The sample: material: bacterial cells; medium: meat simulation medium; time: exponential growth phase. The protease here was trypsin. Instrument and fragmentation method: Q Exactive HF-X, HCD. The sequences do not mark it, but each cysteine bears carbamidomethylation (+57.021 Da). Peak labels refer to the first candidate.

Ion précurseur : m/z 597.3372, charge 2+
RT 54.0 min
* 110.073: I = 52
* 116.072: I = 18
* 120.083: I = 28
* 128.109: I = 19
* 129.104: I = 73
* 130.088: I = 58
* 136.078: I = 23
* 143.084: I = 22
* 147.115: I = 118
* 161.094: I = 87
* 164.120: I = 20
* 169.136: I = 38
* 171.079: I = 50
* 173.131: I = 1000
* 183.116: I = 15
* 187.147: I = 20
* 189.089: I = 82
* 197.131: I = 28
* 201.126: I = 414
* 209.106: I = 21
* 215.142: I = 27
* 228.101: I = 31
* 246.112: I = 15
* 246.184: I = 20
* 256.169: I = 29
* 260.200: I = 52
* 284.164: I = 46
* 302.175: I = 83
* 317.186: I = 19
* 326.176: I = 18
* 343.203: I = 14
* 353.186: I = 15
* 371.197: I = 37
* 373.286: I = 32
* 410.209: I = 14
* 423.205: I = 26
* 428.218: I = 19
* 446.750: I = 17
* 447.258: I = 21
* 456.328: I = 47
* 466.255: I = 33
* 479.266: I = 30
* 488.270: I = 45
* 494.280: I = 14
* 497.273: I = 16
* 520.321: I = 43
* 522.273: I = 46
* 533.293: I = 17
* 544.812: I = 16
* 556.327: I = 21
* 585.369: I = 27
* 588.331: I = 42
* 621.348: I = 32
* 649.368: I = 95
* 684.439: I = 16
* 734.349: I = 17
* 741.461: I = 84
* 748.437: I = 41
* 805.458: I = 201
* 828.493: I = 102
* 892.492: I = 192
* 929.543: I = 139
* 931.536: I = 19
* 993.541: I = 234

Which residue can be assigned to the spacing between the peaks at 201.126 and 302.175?
The step is 101.049; threonine (T) has residue mass 101.048 and matches it.

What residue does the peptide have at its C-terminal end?
It is lysine (K).

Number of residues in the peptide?
The peptide is 11 residues long.

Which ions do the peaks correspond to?
147.115 y1 +K, 260.200 y2 +L, 373.286 y3 +L, 520.321 y4 +M[+15.9949], 649.368 y5 +E, 748.437 y6 +V, 805.458 y7 +G, 892.492 y8 +S, 446.750 y8^2, 993.541 y9 +T, 497.273 y9^2, 201.126 b2 +SL, 302.175 b3 +T, 129.104 y1-H2O, 130.088 y1-NH3, 456.328 y4-CH4SO, 585.369 y5-CH4SO, 684.439 y6-CH4SO, 741.461 y7-CH4SO, 828.493 y8-CH4SO, 929.543 y9-CH4SO, 488.270 y9-H2O^2, 544.812 y10-H2O^2, 183.116 b2-H2O, 284.164 b3-H2O, 371.197 b4-H2O, 428.218 b5-H2O, 173.131 a2, 588.331 prec-H2O^2, 161.094 internal-TS-CO, 171.079 internal-TS-H2O, 187.147 internal-LT-CO, 189.089 internal-TS, 197.131 internal-LT-H2O, 215.142 internal-LT, 228.101 internal-TSG-H2O, 246.112 internal-TSG

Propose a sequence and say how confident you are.
1. SLTSGVEM[+15.9949]LLK 0.99

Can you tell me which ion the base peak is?
The m/z 173.131 peak is a2, meaning the first 2 residues (SL), charge 1+, minus CO.

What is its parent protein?
Dihydrolipoyl dehydrogenase (lpdA, A0A7Z8G4T7, Carnobacterium divergens), residues 99 to 109 (shared; other genes: 1).

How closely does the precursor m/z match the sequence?
The calculated value is m/z 597.3259, and the resulting error is +18.9 ppm.